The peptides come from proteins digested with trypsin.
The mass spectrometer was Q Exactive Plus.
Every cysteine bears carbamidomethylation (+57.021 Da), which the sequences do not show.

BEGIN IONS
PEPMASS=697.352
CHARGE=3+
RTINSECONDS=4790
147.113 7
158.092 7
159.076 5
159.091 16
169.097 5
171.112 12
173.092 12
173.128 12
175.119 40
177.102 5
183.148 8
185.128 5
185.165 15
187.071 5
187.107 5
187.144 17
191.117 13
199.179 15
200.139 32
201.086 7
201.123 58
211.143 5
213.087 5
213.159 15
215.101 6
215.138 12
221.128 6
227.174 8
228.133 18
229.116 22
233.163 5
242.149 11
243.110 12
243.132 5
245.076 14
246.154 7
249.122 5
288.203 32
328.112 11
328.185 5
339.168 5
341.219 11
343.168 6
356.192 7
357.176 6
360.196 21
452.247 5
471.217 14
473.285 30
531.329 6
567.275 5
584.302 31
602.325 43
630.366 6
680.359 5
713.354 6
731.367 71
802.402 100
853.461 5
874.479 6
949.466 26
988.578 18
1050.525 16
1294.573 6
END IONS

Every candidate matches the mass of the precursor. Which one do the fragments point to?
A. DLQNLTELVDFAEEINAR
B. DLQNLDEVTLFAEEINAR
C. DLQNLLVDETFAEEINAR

Answer: C
For the b and y ions, the match counts are 12 for A, 12 for B and 14 for C.

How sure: 99%
Fragment annotation:
| m/z | ion |
|---|---|
| 802.402 | y7 |
| 731.367 | y6 |
| 201.123 | a2 |
| 602.325 | y5 |
| 175.119 | y1 |
| 200.139 | NL-CO internal |
| 584.302 | b5 |
| 473.285 | y4 |
| 949.466 | y8 |
| 229.116 | b2 |
| 360.196 | y3 |
| 228.133 | NL internal |
| 1050.525 | y9 |
| 213.159 | LV internal |
| 199.179 | LL-CO internal |
| 185.165 | LV-CO internal |
| 471.217 | b4 |
| 245.076 | DE internal |
| 243.110 | QN internal |
| 173.092 | AE-CO internal |
| 215.138 | EI-CO internal |
| 242.149 | LQ internal |
| 341.219 | NLL internal |
| 227.174 | LL internal |
| 158.092 | y1-NH3 |
| 356.192 | LQN internal |
| 246.154 | y2 |
| 201.086 | AE internal |
| 357.176 | b3 |
| 215.101 | VD internal |
| 221.128 | TF-CO internal |
| 343.168 | y3-NH3 |
| 1294.573 | y11 |
| 713.354 | y6-H2O |
| 243.132 | EI internal |
| 328.185 | LVD internal |
| 187.107 | VD-CO internal |
| 249.122 | TF internal |
| 567.275 | b5-NH3 |
| 680.359 | b6-NH3 |
| 339.168 | b3-H2O |